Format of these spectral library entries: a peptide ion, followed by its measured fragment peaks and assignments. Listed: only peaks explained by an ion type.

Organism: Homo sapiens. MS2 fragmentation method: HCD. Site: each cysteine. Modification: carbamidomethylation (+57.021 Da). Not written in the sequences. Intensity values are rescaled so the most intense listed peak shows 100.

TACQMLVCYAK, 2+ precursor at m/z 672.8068
101.0713 22 immonium Q
104.0529 5 immonium M
129.1025 25 y1-H2O
130.0863 13 y1-NH3
133.0431 100 immonium C(cam)
136.0758 13 immonium Y
145.0972 60 a2
147.1127 27 y1
173.0921 37 b2
201.1228 7 y2-NH3
218.1500 23 y2
232.0751 8 internal AC
260.1049 8 internal QM
289.0963 47 internal CQ
333.1234 15 b3
360.1332 6 internal ACQ
373.1886 7 internal QML
381.2137 23 y3
395.1359 8 internal CYA
420.1372 16 internal CQM
533.2195 10 internal CQML
541.2432 63 y4
578.2539 17 y9-NH3 2+
586.7662 14 y9 2+
640.3116 39 y5
753.3962 51 y6
884.4358 71 y7
995.4720 21 y8-NH3
1012.4934 29 y8
1172.5262 26 y9
Assignment confidence: high, 99%

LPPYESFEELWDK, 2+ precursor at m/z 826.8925
120.0811 8 immonium F
129.1025 6 y1-H2O
136.0760 5 immonium Y
147.1130 7 y1
159.0918 20 immonium W
183.1490 36 a2
211.1440 20 b2
262.1399 14 y2
358.1758 4 internal PPY
448.2187 8 y3
487.2175 4 internal PPYE
561.3093 6 y4
721.8337 14 y11 2+
770.3517 100 y12 2+
966.4615 6 y7
1053.5006 7 y8
1345.5903 8 y10
1442.6505 66 y11
Assignment confidence: high, 99%